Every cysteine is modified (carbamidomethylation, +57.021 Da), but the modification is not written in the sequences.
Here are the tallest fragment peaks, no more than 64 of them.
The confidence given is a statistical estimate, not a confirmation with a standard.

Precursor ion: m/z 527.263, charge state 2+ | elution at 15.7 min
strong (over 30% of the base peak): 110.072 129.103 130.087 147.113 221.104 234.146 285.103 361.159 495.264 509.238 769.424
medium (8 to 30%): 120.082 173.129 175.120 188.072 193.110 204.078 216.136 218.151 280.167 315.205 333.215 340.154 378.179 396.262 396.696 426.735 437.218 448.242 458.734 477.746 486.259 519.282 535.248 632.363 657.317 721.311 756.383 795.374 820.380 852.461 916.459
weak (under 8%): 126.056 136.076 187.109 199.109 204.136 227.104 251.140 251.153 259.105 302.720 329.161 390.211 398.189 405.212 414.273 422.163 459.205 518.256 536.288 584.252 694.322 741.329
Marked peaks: y(1) +K at 147.113; y(2) +S at 234.146; y(3) +V at 333.215; y(4) +D at 448.242; y(5) +A at 519.282; y(6) +I at 632.363; y(7) +H at 769.424; y(8) +M(ox) at 916.459; y(8)^2 at 458.734; b(2) +HM(ox) at 285.103; b(3) +H at 422.163; b(4) +I at 535.248; b(6) +AD at 721.311; b(6)^2 at 361.159; b(7) +V at 820.380; y(1)-H2O at 129.103; y(1)-NH3 at 130.087; y(2)-H2O at 216.136; y(3)-H2O at 315.205; y(5)-H2O^2 at 251.140; y(8)-CH4SO at 852.461; y(8)-CH4SO^2 at 426.735; b(2)-CH4SO at 221.104; b(6)-CH4SO at 657.317; b(7)-CH4SO at 756.383; precursor-CH4SO^2 at 495.264; precursor-H2O^2 at 518.256; internal-VS at 187.109; internal-HI at 251.153; internal-M(ox)HI at 398.189; internal-HIAD at 437.218; immonium H at 110.072
Assignment: HM(ox)HIADVSK (confidence 99%)
Mods: oxidation on M2
Matched intensity: 70%
Cleavages seen: 8 of 8
Protein: Syntaxin-binding protein 2 (STXBP2, Q15833)
Measured neutral mass: 1052.511 Da
Order taken from the database: none

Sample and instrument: Sampled organism(s): Homo sapiens. For digestion, trypsin was used. The spectra were recorded with HCD fragmentation.